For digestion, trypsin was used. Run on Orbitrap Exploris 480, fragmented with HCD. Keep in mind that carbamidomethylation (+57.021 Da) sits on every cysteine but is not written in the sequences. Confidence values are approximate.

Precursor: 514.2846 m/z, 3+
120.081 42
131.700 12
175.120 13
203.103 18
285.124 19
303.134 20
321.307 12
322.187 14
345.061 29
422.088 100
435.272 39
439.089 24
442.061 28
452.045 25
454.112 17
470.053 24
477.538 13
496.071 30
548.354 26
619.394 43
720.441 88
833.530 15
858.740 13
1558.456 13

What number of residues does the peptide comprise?
Length: 14 residues.

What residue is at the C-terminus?
Arginine, written R.

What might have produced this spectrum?
TTFSGDVITALLFR
Chance of being right: 0.99
Also possible: none found

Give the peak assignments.
720.441 y6, 619.394 y5, 120.081 immonium F, 435.272 y3, 548.354 y4, 203.103 b2, 833.530 y7, 322.187 y2, 175.120 y1

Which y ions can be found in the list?
y1, y2, y3, y4, y5, y6 and y7.

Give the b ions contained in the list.
b2.